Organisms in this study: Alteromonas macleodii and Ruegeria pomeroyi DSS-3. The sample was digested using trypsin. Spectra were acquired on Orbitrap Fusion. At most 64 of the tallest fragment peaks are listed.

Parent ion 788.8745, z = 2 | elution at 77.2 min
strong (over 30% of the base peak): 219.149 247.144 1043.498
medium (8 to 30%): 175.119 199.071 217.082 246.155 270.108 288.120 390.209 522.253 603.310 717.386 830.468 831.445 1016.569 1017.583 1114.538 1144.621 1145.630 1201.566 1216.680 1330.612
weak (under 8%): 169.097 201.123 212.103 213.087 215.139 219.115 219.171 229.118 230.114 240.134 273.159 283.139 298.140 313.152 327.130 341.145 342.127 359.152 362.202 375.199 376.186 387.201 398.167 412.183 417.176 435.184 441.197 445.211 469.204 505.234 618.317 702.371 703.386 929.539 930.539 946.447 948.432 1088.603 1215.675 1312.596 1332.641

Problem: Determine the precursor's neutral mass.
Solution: Neutral mass: 1575.734 Da; formula: (m/z − 1.00728) × 2.

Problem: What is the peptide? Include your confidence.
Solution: FVESAPDEVVEEAR (prob. 0.99)

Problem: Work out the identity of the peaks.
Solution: y1 at 175.119, y2 at 246.155, y3 at 375.199, y5 at 603.310, y6 at 702.371, y8 at 946.447, y9 at 1043.498, y9++ at 522.253, y10 at 1114.538, y11 at 1201.566, y12 at 1330.612, b2 at 247.144, b3 at 376.186, y12-H2O at 1312.596, b4-H2O at 445.211, a2 at 219.149, int. AP at 169.097, int. ES-H2O at 199.071, int. VE-CO at 201.123, int. PD at 213.087, int. ES at 217.082, int. VE at 229.118, int. ESA-H2O at 270.108, int. ESA at 288.120, int. PDE at 342.127, int. PDEV at 441.197
Likely co-fragmented peptide: AASEAGASVIVIDSAGR, charge 2, m/z 787.41; its peaks: b3 at 230.114, y4 at 390.209, y5 at 505.234, y6 at 618.317, y7 at 717.386, y8 at 830.468, y9 at 929.539, y10 at 1016.569, y13 at 1215.675